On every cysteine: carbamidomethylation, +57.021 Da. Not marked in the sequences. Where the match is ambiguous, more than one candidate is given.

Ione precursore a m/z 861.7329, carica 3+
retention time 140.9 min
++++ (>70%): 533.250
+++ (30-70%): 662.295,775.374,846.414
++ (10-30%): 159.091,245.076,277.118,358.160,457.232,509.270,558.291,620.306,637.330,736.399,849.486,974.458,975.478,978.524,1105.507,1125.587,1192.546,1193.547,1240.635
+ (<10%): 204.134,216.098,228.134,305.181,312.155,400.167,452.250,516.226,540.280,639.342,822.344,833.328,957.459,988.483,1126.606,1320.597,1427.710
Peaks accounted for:
mz,ion
216.098,QS internal
245.076,b2
277.118,FE internal
358.160,b3
457.232,b4
516.226,y4-17
533.250,y4
639.342,b6-18
662.295,y5
775.374,y6
846.414,y7
957.459,y8-17
974.458,y8
1105.507,y9
1192.546,y10
1193.547,y10+i
1320.597,y11
Matches:
1. EDIVLSGAMAFEQSMQALEPTCR, probability 0.99
Chemical formula: C108H175N29O38S3
Calculated mass: 2582.1815 Da
Mass error: -1.8 ppm
Intensity explained: 62%
Protein: Probable nicotinate-nucleotide pyrophosphorylase [carboxylating] (B9G79_05505, A0A1Z3N6E7)
Protein positions: 40-62
Protein's organism: Bdellovibrio bacteriovorus
Precursor neutral mass: 2582.177 Da

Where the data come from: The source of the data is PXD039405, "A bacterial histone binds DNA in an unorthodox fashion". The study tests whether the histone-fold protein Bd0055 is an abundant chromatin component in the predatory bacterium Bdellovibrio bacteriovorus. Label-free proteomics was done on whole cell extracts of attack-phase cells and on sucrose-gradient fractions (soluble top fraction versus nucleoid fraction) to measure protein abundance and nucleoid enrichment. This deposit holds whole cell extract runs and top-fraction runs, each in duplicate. The sample: organism: Bdellovibrio bacteriovorus; material: cells; extract: whole cell extract; method: Q Exactive, HCD, 120 min gradient. Peptides were produced with trypsin as the protease. Acquired with HCD fragmentation.